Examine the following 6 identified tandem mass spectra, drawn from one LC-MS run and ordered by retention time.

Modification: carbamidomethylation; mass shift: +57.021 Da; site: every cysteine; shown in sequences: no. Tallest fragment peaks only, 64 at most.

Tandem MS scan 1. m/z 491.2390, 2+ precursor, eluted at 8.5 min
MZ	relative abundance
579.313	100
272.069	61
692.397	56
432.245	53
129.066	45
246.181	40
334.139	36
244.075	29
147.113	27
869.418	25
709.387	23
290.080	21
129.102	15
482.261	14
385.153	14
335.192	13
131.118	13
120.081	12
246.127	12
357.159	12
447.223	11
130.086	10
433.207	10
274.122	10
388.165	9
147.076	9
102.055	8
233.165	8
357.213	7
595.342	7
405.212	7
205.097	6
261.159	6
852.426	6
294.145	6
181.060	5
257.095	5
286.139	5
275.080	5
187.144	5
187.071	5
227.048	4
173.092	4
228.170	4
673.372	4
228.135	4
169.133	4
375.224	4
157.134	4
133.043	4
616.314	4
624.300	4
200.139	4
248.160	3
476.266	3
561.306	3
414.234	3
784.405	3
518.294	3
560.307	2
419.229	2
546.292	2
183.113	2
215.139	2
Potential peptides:
* ECIFGEVK: 0.99
Intensity explained: 66%
Peak annotations:
147.11,y1
246.18,y2
375.22,y3
432.25,y4
579.31,y5
692.40,y6
852.43,y7
290.08,b2
129.10,y1-H2O
130.09,y1-NH3
228.17,y2-H2O
357.21,y3-H2O
414.23,y4-H2O
561.31,y5-H2O
272.07,b2-H2O
385.15,b3-H2O
102.06,a1
187.07,internal GE
205.10,internal FG
233.17,internal IF-CO
246.13,internal CI-CO
261.16,internal IF
274.12,internal CI
286.14,internal GEV
334.14,internal FGE
433.21,internal FGEV
447.22,internal IFGE
120.08,imm F
133.04,imm C(cam)

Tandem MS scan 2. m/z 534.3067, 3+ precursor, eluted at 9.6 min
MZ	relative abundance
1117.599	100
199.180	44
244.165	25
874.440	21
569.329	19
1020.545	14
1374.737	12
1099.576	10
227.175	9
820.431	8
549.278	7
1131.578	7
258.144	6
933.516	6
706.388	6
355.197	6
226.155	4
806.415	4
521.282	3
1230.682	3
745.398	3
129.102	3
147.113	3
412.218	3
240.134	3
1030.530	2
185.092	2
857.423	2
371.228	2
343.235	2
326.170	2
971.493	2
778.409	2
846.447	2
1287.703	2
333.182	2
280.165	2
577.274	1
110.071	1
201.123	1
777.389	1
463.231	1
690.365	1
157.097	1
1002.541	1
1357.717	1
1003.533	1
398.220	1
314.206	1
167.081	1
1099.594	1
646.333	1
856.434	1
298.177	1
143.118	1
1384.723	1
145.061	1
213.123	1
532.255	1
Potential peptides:
* LISGLPSLNHPVEPK: 0.99
Intensity explained: 81%
Peak annotations:
147.11,y1
244.17,y2
569.33,y5
706.39,y6
820.43,y7
933.52,y8
1020.55,y9
1117.60,y10
1230.68,y11
1287.70,y12
1374.74,y13
227.18,b2
314.21,b3
371.23,b4
129.10,y1-H2O
226.16,y2-H2O
355.20,y3-H2O
1002.54,y9-H2O
1099.59,y10-H2O
1357.72,y13-NH3
199.18,a2
343.24,a4
145.06,internal SG
157.10,internal PS-CO
167.08,internal PS-H2O
185.09,internal PS
201.12,internal IS
240.13,internal ISG-H2O
258.14,internal ISG
280.17,internal LPS-H2O
298.18,internal LPS
326.17,internal PVE
412.22,internal PSLN
463.23,internal HPVE
549.28,internal PSLNH
646.33,internal PSLNHP
110.07,imm H

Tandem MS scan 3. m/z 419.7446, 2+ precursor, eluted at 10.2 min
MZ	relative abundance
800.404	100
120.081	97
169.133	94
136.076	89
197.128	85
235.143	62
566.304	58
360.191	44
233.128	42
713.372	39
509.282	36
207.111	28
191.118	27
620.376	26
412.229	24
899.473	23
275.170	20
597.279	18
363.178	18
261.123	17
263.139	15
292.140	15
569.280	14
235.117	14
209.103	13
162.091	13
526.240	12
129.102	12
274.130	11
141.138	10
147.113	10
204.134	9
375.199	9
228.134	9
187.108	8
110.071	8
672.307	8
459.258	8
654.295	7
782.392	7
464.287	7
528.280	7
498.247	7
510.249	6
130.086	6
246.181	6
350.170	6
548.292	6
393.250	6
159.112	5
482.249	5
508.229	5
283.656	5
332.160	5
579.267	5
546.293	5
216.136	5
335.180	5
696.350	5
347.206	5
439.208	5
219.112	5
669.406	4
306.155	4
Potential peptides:
* AFGVAFVK: 0.98
Intensity explained: 17%
Peak annotations:
147.11,y1
246.18,y2
393.25,y3
464.29,y4
620.38,y6
219.11,b2
375.20,b4
129.10,y1-H2O
130.09,y1-NH3
191.12,a2
347.21,a4
120.08,imm F

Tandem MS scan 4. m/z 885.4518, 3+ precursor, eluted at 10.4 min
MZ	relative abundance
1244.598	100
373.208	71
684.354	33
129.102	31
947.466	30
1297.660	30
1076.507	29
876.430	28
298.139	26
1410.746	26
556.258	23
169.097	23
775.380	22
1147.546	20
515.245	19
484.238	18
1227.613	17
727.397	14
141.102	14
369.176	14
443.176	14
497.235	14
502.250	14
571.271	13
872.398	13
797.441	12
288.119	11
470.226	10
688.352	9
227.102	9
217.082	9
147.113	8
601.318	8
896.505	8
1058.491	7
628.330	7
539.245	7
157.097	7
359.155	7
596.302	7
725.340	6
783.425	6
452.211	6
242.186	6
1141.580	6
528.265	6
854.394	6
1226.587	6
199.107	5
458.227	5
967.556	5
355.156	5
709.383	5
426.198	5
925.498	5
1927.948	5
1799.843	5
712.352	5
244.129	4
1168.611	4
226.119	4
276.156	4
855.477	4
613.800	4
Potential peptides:
* GVSEAAVLKPSEELPAEATSSVEPEK: 0.99
Intensity explained: 81%
Peak annotations:
147.11,y1
276.16,y2
373.21,y3
502.25,y4
601.32,y5
688.35,y6
775.38,y7
876.43,y8
947.47,y9
1076.51,y10
1147.55,y11
1244.60,y12
1799.84,y17
1927.95,y18
157.10,b2
244.13,b3
515.25,b6
727.40,b8
1168.61,b12
1297.66,b13
1410.75,b14
1141.58,b23++
484.24,y4-H2O
1058.49,y10-H2O
1226.59,y12-H2O
613.80,y12-H2O++
226.12,b3-H2O
426.20,b5-H2O
497.24,b6-H2O
596.30,b7-H2O
709.38,b8-H2O
129.10,a2
141.10,internal PA-CO
169.10,internal PA
199.11,internal EP-CO
217.08,internal SE
227.10,internal EP
242.19,internal LK
288.12,internal SEA
298.14,internal PAE
359.16,internal SEAA
369.18,internal PAEA
443.18,internal PSEE
470.23,internal PAEAT
556.26,internal PSEEL

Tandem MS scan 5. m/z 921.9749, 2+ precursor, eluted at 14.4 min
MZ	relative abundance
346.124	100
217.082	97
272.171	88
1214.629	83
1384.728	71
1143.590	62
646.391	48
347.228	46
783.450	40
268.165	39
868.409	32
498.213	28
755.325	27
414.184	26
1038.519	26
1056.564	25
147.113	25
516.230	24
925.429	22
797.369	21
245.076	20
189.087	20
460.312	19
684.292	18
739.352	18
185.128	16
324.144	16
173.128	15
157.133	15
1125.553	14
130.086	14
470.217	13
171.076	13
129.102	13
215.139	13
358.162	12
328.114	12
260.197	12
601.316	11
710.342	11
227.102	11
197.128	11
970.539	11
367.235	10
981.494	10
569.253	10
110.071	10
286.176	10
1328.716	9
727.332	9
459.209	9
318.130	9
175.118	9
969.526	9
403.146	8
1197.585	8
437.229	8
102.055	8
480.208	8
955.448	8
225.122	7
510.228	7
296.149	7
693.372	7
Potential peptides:
* TDELGLASSWHWISLK: 0.99
Intensity explained: 61%
Peak annotations:
147.11,y1
260.20,y2
347.23,y3
460.31,y4
646.39,y5
783.45,y6
969.53,y7
1056.56,y8
1143.59,y9
1214.63,y10
1384.73,y12
217.08,b2
346.12,b3
459.21,b4
516.23,b5
129.10,y1-H2O
130.09,y1-NH3
328.11,b3-H2O
498.21,b5-H2O
189.09,a2
318.13,a3
157.13,internal LA-CO
185.13,internal LA
245.08,internal DE
296.15,internal WH-CO
324.14,internal WH
358.16,internal DEL
437.23,internal HWI
102.06,imm E
110.07,imm H

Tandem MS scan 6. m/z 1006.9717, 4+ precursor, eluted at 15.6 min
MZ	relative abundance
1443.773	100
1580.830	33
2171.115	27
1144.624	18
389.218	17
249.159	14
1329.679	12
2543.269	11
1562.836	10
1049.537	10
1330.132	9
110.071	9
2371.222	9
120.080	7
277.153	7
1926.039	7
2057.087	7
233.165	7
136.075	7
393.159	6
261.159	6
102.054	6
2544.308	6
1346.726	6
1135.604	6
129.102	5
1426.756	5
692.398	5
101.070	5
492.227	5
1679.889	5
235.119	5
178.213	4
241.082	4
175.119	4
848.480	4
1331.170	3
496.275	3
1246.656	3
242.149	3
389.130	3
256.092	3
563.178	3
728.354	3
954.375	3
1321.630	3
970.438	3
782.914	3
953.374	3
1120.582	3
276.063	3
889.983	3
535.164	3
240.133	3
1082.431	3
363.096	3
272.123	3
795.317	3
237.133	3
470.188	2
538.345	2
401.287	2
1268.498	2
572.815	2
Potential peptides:
* FLQMCDSAEEGVDGDTVNMFVVHPTTPAQYFHLLR: 0.99
Intensity explained: 79%
Peak annotations:
175.12,y1
401.29,y3
538.35,y4
848.48,y6
1144.62,y9
572.82,y9++
1346.73,y11
1443.77,y12
1580.83,y13
1679.89,y14
889.98,y15++
1926.04,y16
2057.09,y17
2171.12,y18
1135.60,y19++
2371.22,y20
2543.27,y22
1329.68,y23++
261.16,b2
389.22,b3
795.32,b6
953.37,b8
1082.43,b9
1268.50,b11
1426.76,y12-NH3
1562.84,y13-H2O
233.17,a2
235.12,internal HP
237.13,internal VH
242.15,internal LQ
272.12,internal GVD
276.06,internal CD
363.10,internal CDS
389.13,internal DGDT
393.16,internal NMF
492.23,internal VNMF
535.16,internal QMCD
101.07,imm Q
102.05,imm E
110.07,imm H
120.08,imm F
136.08,imm Y
954.38,b8 iso1

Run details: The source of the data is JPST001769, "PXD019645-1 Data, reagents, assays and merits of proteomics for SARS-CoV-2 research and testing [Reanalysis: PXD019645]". Digestion of the proteins employed trypsin. Note that the instrument was Orbitrap Fusion Lumos.